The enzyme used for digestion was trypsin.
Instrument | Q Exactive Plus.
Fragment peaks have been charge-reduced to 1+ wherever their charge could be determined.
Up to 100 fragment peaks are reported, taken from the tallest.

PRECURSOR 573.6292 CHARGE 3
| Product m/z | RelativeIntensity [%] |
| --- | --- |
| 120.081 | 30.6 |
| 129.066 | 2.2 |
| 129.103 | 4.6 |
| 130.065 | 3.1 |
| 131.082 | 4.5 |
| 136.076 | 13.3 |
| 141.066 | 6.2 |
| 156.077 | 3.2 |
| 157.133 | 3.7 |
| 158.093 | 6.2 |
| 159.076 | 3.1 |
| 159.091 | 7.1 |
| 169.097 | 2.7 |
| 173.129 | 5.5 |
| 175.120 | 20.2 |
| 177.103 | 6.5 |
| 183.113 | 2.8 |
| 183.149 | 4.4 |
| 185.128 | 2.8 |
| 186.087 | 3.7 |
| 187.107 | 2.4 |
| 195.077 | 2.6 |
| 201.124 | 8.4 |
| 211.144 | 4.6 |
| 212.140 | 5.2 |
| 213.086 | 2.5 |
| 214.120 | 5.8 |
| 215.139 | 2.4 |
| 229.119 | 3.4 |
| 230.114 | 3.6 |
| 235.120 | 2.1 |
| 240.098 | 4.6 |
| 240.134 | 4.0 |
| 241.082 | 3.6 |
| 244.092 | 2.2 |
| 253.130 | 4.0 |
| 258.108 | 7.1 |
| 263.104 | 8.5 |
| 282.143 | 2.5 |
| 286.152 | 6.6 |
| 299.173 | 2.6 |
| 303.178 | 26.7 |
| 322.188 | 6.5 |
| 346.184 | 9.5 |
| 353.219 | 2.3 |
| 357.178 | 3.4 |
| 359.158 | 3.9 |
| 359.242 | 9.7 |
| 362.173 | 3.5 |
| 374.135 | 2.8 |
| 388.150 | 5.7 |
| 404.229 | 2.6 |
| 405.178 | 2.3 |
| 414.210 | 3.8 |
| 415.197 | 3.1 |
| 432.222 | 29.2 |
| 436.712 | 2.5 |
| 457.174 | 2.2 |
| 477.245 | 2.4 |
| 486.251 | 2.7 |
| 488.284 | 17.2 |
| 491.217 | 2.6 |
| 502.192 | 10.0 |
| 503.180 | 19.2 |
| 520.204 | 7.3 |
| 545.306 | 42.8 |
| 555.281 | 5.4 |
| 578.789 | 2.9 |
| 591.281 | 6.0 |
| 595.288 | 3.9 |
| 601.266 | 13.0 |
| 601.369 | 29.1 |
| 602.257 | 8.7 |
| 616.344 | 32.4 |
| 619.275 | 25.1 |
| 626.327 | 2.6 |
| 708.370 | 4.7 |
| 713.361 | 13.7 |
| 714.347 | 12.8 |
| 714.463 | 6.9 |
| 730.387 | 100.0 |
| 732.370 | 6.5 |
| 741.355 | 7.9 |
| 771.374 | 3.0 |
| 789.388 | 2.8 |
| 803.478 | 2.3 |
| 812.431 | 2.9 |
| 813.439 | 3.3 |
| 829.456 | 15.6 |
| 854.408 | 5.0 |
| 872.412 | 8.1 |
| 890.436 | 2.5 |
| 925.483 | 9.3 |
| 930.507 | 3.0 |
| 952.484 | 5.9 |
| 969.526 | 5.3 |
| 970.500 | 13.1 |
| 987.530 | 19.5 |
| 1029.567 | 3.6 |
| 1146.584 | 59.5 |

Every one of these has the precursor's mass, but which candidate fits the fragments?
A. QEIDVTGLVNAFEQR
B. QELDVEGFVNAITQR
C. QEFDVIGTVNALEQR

QEFDVIGTVNALEQR, choice C.

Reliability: 0.99
Peaks accounted for: 120.081 (imm F) | 131.082 (internal-GT-CO) | 141.066 (internal-GT-H2O) | 157.133 (internal-AL-CO) | 158.093 (y1-NH3) | 159.076 (internal-GT) | 173.129 (internal-TV-CO) | 175.120 (y1) | 183.113 (internal-TV-H2O) | 185.128 (internal-AL) | 186.087 (internal-NA) | 201.124 (internal-TV) | 214.120 (internal-VN) | 230.114 (a2) | 240.098 (b2-H2O) | 241.082 (b2-NH3) | 258.108 (b2) | 263.104 (internal-FD) | 286.152 (y2-NH3) | 299.173 (internal-NAL) | 303.178 (y2) | 362.173 (internal-FDV) | 388.150 (b3-NH3) | 405.178 (b3) | 414.210 (y3-H2O) | 415.197 (y3-NH3) | 432.222 (y3) | 491.217 (internal-EFDV) | 502.192 (b4-H2O) | 503.180 (b4-NH3) | 520.204 (b4) | 545.306 (y4) | 591.281 (a5) | 601.266 (b5-H2O) | 616.344 (y5) | 619.275 (b5) | 713.361 (y6-NH3) | 714.347 (b6-H2O) | 730.387 (y6) | 771.374 (b7-H2O) | 789.388 (b7) | 812.431 (y7-NH3) | 829.456 (y7) | 872.412 (b8-H2O) | 890.436 (b8) | 930.507 (y8) | 970.500 (y9-NH3) | 987.530 (y9)